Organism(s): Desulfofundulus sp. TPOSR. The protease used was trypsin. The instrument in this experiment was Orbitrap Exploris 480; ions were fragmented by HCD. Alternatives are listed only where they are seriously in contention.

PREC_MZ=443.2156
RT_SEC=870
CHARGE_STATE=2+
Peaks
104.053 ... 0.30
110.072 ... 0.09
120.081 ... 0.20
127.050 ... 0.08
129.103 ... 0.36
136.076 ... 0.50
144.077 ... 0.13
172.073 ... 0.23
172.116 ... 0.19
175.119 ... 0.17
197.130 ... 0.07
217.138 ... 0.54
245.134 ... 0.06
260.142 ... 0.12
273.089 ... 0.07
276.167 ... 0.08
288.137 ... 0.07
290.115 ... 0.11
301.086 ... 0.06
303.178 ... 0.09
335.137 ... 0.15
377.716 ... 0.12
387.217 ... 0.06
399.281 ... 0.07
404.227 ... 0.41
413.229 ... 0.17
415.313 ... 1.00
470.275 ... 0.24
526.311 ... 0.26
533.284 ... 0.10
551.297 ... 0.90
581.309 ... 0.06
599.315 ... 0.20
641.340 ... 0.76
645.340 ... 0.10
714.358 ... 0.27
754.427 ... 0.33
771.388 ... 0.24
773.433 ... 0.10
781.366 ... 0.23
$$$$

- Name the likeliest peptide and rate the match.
  NGYFTQR
Confidence: 99%

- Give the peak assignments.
  m/z 120.081: imm(F)
m/z 136.076: imm(Y)
m/z 144.077: a2
m/z 172.073: b2
m/z 175.119: y1
m/z 303.178: y2
m/z 335.137: b3
m/z 404.227: y3
m/z 533.284: y4-H2O
m/z 551.297: y4
m/z 714.358: y5
m/z 771.388: y6

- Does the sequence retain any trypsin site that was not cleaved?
  None were missed.

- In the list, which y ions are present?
  y1, y2, y3, y4, y5 and y6.

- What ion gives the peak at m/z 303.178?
  Peak at m/z 303.178, assigned y2: the last 2 residues (QR), charge 1+.

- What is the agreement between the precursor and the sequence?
  Calculated m/z 443.2143 implies an error of +2.9 ppm.